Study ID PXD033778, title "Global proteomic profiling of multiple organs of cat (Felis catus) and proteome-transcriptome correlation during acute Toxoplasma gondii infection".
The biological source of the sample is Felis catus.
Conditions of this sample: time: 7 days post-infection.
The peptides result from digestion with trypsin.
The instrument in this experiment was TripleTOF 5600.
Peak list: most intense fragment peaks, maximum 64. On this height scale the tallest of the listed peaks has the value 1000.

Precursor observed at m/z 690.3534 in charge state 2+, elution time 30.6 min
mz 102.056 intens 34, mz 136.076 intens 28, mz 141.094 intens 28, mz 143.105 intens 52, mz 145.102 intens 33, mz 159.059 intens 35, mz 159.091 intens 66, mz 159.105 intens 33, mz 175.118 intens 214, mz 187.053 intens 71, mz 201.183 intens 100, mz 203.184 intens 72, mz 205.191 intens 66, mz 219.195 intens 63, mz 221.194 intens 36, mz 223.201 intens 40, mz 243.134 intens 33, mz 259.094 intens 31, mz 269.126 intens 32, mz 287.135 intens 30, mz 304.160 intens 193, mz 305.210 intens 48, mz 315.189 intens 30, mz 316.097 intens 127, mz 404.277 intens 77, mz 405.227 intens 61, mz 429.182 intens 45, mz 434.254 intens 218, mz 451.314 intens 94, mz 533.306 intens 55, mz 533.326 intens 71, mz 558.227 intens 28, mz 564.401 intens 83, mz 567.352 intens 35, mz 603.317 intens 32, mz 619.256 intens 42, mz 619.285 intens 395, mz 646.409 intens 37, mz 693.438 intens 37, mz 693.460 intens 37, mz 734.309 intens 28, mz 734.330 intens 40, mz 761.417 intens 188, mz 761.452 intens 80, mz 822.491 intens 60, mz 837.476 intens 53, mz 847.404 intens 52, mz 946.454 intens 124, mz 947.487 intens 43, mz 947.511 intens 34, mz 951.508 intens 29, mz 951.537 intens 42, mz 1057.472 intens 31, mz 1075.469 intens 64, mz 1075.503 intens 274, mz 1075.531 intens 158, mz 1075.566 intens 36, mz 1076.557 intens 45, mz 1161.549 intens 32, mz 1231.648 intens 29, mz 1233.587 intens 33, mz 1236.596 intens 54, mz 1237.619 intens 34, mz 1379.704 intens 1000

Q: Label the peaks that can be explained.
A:
parent 1379.704
y4 619.285
b1 434.254
y1 175.118
y2 304.160
y7 946.454
b2 533.326
immonium W 159.091
y6 847.404
intact tag 305.210
b6 1076.557
b3 646.409
immonium E 102.056
b5 947.511
y2-NH3 287.135
y5 734.309

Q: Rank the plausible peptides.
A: [iTRAQ8plex]-EVLDWEER
Reliability: 0.99
Not ruled out: nothing close